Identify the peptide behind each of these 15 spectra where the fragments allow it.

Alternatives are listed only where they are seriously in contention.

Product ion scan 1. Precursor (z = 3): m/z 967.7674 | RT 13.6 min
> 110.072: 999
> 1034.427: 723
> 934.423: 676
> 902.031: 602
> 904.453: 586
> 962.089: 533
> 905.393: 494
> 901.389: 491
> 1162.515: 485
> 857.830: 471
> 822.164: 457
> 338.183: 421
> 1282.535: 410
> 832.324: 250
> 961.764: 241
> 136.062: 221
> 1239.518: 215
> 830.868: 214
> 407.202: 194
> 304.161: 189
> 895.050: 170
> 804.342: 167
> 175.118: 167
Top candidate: SLHSVSEERTDEMTHKETNEQEER
Estimated confidence: 90%
Ion assignments:
| m/z | ion |
|---|---|
| 110.072 | H immonium |
| 175.118 | y1 |
| 304.161 | y2 |
| 338.183 | b3 |
| 407.202 | b4-H2O |
| 804.342 | y6 |
| 830.868 | y13++ |
| 905.393 | y7 |
| 934.423 | b16++ |
| 961.764 | p-H2O+++ |
| 962.089 | p-NH3+++ |
| 1034.427 | y8 |
| 1162.515 | y9 |
| 1282.535 | y21++ |

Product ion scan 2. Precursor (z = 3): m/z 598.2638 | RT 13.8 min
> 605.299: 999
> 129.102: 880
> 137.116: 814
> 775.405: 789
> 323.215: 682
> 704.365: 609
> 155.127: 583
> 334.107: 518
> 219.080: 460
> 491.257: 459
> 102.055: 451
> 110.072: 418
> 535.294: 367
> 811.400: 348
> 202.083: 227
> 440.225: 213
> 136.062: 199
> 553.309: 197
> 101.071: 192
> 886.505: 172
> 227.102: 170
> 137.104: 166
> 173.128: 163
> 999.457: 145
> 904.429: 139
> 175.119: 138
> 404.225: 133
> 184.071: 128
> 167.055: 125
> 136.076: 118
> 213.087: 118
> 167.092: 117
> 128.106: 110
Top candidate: M[Oxidation]ADPESNQEAVNSSAAR
Estimated confidence: 99%
Ion assignments:
| m/z | ion |
|---|---|
| 101.071 | Q immonium |
| 102.055 | E immonium |
| 175.119 | y1 |
| 219.080 | b2 |
| 334.107 | b3 |
| 404.225 | y4 |
| 491.257 | y5 |
| 605.299 | y6 |
| 704.365 | y7 |
| 775.405 | y8 |

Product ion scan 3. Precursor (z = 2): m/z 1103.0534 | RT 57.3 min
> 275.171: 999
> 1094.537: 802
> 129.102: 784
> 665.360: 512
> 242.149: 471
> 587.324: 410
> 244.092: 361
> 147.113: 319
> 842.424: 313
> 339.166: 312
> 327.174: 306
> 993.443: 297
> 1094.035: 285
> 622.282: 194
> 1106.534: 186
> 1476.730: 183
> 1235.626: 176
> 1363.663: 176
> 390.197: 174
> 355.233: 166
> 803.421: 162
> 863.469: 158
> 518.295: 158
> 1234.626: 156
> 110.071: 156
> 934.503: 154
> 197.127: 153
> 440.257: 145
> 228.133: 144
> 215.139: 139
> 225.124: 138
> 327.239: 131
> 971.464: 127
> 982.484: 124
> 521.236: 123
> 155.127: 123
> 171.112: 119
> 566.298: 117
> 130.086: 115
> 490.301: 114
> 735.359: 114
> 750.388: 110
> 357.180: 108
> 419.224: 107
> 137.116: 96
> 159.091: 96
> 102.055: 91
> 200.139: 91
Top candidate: ELNEDKLEKLEELTMDGAK
Estimated confidence: 99%
Ion assignments:
| m/z | ion |
|---|---|
| 102.055 | a1 |
| 129.102 | y1-H2O |
| 130.086 | y1-NH3 |
| 147.113 | y1 |
| 200.139 | y2-H2O |
| 215.139 | a2 |
| 225.124 | b2-H2O |
| 228.133 | LN internal |
| 244.092 | NE internal |
| 275.171 | y3 |
| 339.166 | b3-H2O |
| 357.180 | b3 |
| 390.197 | y4 |
| 521.236 | y5 |
| 622.282 | y6 |
| 735.359 | y7 |
| 842.424 | b7 |
| 971.464 | b8 |
| 993.443 | y9 |
| 1094.035 | p-H2O++ |
| 1094.537 | p-NH3++ |
| 1106.534 | y10 |
| 1234.626 | y11 |
| 1235.626 | y11 isotope |
| 1363.663 | y12 |
| 1476.730 | y13 |

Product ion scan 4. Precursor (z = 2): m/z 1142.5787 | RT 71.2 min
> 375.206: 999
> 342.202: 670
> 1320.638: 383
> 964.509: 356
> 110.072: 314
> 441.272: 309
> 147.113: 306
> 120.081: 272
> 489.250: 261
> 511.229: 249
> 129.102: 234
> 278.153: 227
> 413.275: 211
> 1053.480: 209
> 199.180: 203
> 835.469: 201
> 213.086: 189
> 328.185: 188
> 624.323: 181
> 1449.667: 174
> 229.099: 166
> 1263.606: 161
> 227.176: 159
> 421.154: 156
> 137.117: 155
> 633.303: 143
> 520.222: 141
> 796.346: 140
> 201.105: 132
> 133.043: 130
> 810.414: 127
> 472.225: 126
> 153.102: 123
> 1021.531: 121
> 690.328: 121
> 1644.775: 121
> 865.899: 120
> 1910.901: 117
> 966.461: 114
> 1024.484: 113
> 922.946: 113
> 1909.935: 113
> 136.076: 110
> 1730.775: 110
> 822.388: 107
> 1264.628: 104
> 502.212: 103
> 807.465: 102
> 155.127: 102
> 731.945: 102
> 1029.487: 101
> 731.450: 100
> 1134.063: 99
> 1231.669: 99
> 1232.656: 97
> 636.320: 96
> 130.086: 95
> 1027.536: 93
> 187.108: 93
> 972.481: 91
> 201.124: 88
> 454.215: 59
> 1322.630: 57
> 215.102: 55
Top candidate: LLDVLSGHEGPISGLC[Carbamidomethyl]FNPMK
Estimated confidence: 99%
Ion assignments:
| m/z | ion |
|---|---|
| 110.072 | H immonium |
| 120.081 | F immonium |
| 129.102 | y1-H2O |
| 130.086 | y1-NH3 |
| 133.043 | C(cam) immonium |
| 147.113 | y1 |
| 187.108 | DV-CO internal |
| 199.180 | a2 |
| 201.105 | PM-CO internal |
| 201.124 | LS internal |
| 215.102 | DV internal |
| 227.176 | b2 |
| 229.099 | PM internal |
| 278.153 | y2 |
| 328.185 | LDV internal |
| 342.202 | b3 |
| 375.206 | y3 |
| 413.275 | a4 |
| 441.272 | b4 |
| 472.225 | y4-NH3 |
| 489.250 | y4 |
| 636.320 | y5 |
| 796.346 | y6 |
| 822.388 | y15++ |
| 835.469 | b8 |
| 865.899 | y16++ |
| 964.509 | b9 |
| 966.461 | y8 |
| 1021.531 | b10 |
| 1029.487 | y19++ |
| 1053.480 | y9 |
| 1134.063 | p-NH3++ |
| 1231.669 | b12 |
| 1263.606 | y11 |
| 1320.638 | y12 |
| 1449.667 | y13 |
| 1730.775 | y16 |
| 1909.935 | b18 |

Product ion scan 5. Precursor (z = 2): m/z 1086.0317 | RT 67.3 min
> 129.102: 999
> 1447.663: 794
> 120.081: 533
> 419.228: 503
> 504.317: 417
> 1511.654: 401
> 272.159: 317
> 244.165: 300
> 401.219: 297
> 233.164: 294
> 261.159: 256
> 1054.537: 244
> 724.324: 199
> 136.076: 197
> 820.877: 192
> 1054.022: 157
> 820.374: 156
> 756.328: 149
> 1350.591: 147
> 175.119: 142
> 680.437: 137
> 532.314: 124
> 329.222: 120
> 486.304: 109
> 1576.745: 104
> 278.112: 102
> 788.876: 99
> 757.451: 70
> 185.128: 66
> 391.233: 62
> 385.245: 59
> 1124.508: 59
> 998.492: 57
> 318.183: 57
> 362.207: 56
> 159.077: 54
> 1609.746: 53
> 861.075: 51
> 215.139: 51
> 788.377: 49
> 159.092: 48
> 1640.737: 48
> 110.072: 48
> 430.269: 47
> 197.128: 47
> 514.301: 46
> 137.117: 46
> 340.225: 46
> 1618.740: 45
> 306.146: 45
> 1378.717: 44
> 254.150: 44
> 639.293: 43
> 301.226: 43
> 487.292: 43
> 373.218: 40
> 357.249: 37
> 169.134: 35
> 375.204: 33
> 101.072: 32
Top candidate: FLTGIKPPEFFFHC[Carbamidomethyl]M[Oxidation]AGR
Estimated confidence: 90%
Ion assignments:
| m/z | ion |
|---|---|
| 110.072 | H immonium |
| 120.081 | F immonium |
| 175.119 | y1 |
| 233.164 | a2 |
| 254.150 | LTG-H2O internal |
| 261.159 | b2 |
| 272.159 | LTG internal |
| 362.207 | b3 |
| 385.245 | LTGI internal |
| 391.233 | a4 |
| 401.219 | b4-H2O |
| 419.228 | b4 |
| 504.317 | a5 |
| 514.301 | b5-H2O |
| 532.314 | b5 |
| 756.328 | y12++ |
| 757.451 | b7 |
| 788.377 | y13-CH4SO++ |
| 820.374 | y13++ |
| 820.877 | y13++ isotope |
| 1124.508 | y9-CH4SO |
| 1447.663 | y12-CH4SO |
| 1511.654 | y12 |

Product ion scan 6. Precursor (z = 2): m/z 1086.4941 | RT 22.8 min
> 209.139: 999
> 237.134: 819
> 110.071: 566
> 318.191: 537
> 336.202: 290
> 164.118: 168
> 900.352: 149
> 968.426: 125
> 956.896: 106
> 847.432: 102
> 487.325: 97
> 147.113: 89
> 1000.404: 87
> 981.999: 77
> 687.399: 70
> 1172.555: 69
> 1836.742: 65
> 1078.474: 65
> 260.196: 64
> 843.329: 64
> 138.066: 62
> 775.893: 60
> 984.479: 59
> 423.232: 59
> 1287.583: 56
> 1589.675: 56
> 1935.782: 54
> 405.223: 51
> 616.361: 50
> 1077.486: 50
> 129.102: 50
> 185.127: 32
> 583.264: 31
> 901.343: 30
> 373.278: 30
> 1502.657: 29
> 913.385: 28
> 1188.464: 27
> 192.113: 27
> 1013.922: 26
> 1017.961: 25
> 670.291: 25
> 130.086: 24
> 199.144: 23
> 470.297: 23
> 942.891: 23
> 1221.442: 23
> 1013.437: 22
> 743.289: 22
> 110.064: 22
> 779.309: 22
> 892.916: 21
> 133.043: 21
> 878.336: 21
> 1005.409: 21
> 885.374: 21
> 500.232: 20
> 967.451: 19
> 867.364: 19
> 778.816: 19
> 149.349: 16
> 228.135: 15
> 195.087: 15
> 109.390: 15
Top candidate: HVVSC[Carbamidomethyl]SSQDSTHC[Carbamidomethyl]AENLLK
Estimated confidence: 99%
Ion assignments:
| m/z | ion |
|---|---|
| 110.071 | H immonium |
| 129.102 | y1-H2O |
| 130.086 | y1-NH3 |
| 133.043 | C(cam) immonium |
| 147.113 | y1 |
| 199.144 | VV internal |
| 209.139 | a2 |
| 228.135 | NL internal |
| 237.134 | b2 |
| 260.196 | y2 |
| 318.191 | b3-H2O |
| 336.202 | b3 |
| 373.278 | y3 |
| 405.223 | b4-H2O |
| 423.232 | b4 |
| 470.297 | y4-NH3 |
| 487.325 | y4 |
| 583.264 | b5 |
| 616.361 | y5 |
| 670.291 | b6 |
| 687.399 | y6 |
| 743.289 | b13++ |
| 778.816 | b14++ |
| 843.329 | b15++ |
| 847.432 | y7 |
| 867.364 | b8-H2O |
| 885.374 | b8 |
| 900.352 | b16++ |
| 956.896 | b17++ |
| 967.451 | y8-NH3 |
| 968.426 | y17++ |
| 984.479 | y8 |
| 1000.404 | b9 |
| 1013.437 | b18++ |
| 1017.961 | y18++ |
| 1077.486 | p-H2O++ |
| 1172.555 | y10 |
| 1287.583 | y11 |
| 1502.657 | y13 |

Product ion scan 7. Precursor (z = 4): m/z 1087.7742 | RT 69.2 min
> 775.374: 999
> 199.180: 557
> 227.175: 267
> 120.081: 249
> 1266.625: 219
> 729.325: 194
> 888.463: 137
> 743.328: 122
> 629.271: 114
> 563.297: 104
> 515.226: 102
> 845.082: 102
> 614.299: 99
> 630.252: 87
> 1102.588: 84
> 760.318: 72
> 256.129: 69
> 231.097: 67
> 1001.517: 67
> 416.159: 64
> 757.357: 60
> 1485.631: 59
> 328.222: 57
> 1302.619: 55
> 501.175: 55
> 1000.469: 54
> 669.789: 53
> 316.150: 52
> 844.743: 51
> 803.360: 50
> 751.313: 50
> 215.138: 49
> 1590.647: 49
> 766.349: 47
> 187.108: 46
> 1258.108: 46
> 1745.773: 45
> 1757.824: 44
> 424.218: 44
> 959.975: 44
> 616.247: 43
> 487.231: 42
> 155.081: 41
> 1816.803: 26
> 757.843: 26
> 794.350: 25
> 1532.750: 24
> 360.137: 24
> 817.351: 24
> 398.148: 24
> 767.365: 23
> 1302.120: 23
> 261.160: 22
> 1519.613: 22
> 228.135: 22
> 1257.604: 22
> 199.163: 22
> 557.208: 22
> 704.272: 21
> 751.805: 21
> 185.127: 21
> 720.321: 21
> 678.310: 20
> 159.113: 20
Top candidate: LITEENEEEHNFFLAPGTC[Carbamidomethyl]VVDTGITNSQTLIPDC[Carbamidomethyl]QKK
Estimated confidence: 90%
Ion assignments:
| m/z | ion |
|---|---|
| 120.081 | F immonium |
| 155.081 | PG internal |
| 185.127 | LA internal |
| 199.180 | a2 |
| 215.138 | IT internal |
| 227.175 | b2 |
| 231.097 | TE internal |
| 256.129 | PGT internal |
| 261.160 | FL internal |
| 316.150 | VDT internal |
| 328.222 | b3 |
| 360.137 | TEE internal |
| 416.159 | PGTC[Carbamidomethyl] internal |
| 501.175 | PDC[Carbamidomethyl]Q internal |
| 515.226 | PGTC[Carbamidomethyl]V internal |
| 563.297 | y4 |
| 629.271 | PDC[Carbamidomethyl]QK internal |
| 669.789 | b11++ |
| 678.310 | y5 |
| 743.328 | b12++ |
| 757.357 | y6-H2O |
| 775.374 | y6 |
| 844.743 | y23+++ |
| 845.082 | y23+++ isotope |
| 888.463 | y7 |
| 959.975 | y17++ |
| 1102.588 | y9 |
| 1257.604 | y23-H2O++ |
| 1258.108 | y23-NH3++ |
| 1266.625 | y23++ |
| 1302.120 | y24++ |
| 1302.619 | y24++ isotope |
| 1485.631 | b12 |
| 1532.750 | y13 |
| 1745.773 | b14 |
| 1816.803 | b15 |

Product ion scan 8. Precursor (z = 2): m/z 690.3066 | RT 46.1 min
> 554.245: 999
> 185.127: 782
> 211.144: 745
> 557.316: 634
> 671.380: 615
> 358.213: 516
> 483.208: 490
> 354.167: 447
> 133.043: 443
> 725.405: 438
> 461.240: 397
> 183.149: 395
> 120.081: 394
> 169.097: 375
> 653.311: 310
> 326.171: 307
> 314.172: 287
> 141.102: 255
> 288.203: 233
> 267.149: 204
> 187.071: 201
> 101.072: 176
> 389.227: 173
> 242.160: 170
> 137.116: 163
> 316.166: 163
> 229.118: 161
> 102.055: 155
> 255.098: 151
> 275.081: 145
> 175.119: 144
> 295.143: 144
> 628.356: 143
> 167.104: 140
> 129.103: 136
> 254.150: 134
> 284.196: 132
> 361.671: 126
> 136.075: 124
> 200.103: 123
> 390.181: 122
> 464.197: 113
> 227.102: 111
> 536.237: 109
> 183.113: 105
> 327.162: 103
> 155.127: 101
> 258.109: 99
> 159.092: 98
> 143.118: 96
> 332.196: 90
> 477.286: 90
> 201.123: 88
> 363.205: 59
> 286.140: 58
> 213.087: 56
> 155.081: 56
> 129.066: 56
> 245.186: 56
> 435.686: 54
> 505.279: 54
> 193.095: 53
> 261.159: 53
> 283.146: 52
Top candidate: unknown

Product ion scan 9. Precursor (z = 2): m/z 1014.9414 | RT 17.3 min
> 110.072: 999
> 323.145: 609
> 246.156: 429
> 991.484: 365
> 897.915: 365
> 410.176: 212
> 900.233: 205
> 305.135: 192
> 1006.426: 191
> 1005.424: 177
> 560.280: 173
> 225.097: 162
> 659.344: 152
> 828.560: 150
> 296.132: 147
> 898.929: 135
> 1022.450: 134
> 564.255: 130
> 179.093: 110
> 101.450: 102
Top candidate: unknown

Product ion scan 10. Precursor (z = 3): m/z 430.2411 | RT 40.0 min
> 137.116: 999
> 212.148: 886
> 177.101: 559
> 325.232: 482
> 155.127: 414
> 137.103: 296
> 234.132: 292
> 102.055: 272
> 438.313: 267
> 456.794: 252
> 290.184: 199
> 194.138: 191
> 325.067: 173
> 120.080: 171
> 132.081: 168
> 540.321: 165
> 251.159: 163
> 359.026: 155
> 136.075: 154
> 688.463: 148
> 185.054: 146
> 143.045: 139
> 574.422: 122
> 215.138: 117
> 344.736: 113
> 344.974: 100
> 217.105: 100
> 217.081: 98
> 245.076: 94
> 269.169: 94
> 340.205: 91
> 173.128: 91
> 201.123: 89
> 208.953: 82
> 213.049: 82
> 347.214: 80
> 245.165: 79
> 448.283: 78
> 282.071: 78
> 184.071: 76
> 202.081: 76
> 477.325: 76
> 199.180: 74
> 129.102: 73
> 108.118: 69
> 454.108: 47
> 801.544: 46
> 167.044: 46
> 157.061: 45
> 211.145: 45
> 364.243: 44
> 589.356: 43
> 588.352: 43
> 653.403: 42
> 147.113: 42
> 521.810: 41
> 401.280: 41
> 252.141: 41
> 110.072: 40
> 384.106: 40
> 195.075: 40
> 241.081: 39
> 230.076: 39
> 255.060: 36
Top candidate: not identified

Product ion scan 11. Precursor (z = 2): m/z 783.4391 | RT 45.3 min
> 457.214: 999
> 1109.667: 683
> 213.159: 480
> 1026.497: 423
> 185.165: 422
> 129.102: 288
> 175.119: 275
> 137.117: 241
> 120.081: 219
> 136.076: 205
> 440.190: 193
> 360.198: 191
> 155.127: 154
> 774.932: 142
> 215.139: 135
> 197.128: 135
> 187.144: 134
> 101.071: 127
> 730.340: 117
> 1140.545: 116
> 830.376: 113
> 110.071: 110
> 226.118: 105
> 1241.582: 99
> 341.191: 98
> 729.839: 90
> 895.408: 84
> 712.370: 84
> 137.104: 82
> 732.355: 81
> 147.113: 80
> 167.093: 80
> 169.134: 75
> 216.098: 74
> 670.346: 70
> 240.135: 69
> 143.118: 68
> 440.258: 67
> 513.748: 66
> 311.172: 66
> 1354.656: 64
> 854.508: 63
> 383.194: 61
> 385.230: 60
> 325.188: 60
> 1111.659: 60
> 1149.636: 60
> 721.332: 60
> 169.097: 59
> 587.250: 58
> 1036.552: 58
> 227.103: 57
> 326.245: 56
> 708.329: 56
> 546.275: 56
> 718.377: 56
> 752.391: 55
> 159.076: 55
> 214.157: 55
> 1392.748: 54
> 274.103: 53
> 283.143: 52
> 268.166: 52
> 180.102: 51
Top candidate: no reliable match

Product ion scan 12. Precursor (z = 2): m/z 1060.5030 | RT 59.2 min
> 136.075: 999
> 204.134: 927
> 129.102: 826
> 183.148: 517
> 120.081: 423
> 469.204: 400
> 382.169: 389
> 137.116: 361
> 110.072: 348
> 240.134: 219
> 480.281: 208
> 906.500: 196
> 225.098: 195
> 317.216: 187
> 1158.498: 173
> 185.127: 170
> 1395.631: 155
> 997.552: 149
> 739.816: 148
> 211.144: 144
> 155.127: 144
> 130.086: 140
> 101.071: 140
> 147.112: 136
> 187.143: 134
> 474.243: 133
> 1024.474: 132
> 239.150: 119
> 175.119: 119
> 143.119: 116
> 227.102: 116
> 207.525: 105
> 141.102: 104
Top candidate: [Gln->pyro-Glu]-QGVNSQKPC[Carbamidomethyl]FFNSYYIGK
Estimated confidence: 90%
Ion assignments:
| m/z | ion |
|---|---|
| 101.071 | Q immonium |
| 120.081 | F immonium |
| 129.102 | y1-H2O |
| 130.086 | y1-NH3 |
| 136.075 | Y immonium |
| 147.112 | y1 |
| 204.134 | y2 |
| 240.134 | a3 |
| 317.216 | y3 |
| 382.169 | b4 |
| 469.204 | b5 |
| 480.281 | y4 |
| 1395.631 | y11 |

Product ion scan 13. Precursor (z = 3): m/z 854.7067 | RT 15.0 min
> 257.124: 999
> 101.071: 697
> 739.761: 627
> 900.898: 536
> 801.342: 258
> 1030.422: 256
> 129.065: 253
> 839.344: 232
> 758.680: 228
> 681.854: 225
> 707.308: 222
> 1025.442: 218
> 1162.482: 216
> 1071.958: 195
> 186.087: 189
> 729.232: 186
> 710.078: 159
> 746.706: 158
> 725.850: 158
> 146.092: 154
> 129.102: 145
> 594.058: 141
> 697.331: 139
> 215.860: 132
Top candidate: AGQVM[Oxidation]C[Carbamidomethyl]VAQGSGHTHSVGTVC[Carbamidomethyl]C[Carbamidomethyl]SR
Estimated confidence: 90%
Ion assignments:
| m/z | ion |
|---|---|
| 101.071 | a2 |
| 129.065 | b2 |
| 186.087 | GQ internal |
| 257.124 | b3 |
| 801.342 | y15++ |
| 839.344 | y7 |
| 900.898 | y17++ |
| 1025.442 | y9 |
| 1030.422 | y19++ |
| 1162.482 | b12 |

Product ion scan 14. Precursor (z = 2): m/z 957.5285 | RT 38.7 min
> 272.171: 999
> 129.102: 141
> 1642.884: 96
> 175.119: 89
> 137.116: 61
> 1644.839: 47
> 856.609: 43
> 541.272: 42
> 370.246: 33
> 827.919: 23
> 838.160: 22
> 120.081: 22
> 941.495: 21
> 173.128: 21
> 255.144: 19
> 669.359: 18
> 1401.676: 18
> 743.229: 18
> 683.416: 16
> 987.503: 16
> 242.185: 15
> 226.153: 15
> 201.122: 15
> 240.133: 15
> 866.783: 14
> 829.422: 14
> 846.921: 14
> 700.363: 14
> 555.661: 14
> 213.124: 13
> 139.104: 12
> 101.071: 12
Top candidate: IKQGDSSLVFGIKPGDPR
Estimated confidence: 90%
Ion assignments:
| m/z | ion |
|---|---|
| 101.071 | Q immonium |
| 120.081 | F immonium |
| 173.128 | SL-CO internal |
| 175.119 | y1 |
| 201.122 | SL internal |
| 226.153 | KP internal |
| 242.185 | b2 |
| 255.144 | y2-NH3 |
| 272.171 | y2 |
| 370.246 | b3 |
| 541.272 | y5 |
| 669.359 | y6 |
| 827.919 | y16-H2O++ |
| 1642.884 | b16 |

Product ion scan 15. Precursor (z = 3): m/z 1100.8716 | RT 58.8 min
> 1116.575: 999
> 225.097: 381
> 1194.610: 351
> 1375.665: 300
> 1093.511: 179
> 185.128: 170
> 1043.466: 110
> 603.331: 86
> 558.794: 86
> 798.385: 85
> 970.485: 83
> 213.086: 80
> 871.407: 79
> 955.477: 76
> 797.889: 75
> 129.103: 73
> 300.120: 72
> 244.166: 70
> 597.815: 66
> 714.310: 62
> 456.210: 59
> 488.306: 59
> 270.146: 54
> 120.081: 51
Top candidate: SHKENKVEEIPDSTMSIC[Carbamidomethyl]VPSETVDEIVK
Estimated confidence: 90%
Ion assignments:
| m/z | ion |
|---|---|
| 129.103 | y1-H2O |
| 213.086 | PD internal |
| 225.097 | b2 |
| 300.120 | PDS internal |
| 488.306 | y4 |
| 558.794 | y10++ |
| 597.815 | b10++ |
| 603.331 | y5 |
| 797.889 | b14++ |
| 798.385 | b14++ isotope |
| 1043.466 | b18++ |
| 1116.575 | y10 |
| 1194.610 | b10 |
| 1375.665 | y12 |

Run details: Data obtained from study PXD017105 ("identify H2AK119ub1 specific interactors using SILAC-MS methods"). The sample derives from Homo sapiens. The study seeks nuclear proteins that bind specifically to nucleosomes carrying H2A lysine 119 monoubiquitination. Immobilised unmodified H2A or H2AK119ub1 mononucleosomes were incubated with SILAC light or heavy 293T nuclear extracts, and the pull-downs were combined and analysed in forward and label-swapped reverse experiments, each in duplicate. Sample conditions: strain: HEK293T; material: nuclear extract pull-down; extract: mononucleosome pull-down, in-gel digest; bait: H2AK119ub1 mononucleosome and unmodified H2A mononucleosome mixed. Enzyme used for proteolysis: trypsin. Spectra were recorded on Q Exactive using HCD fragmentation.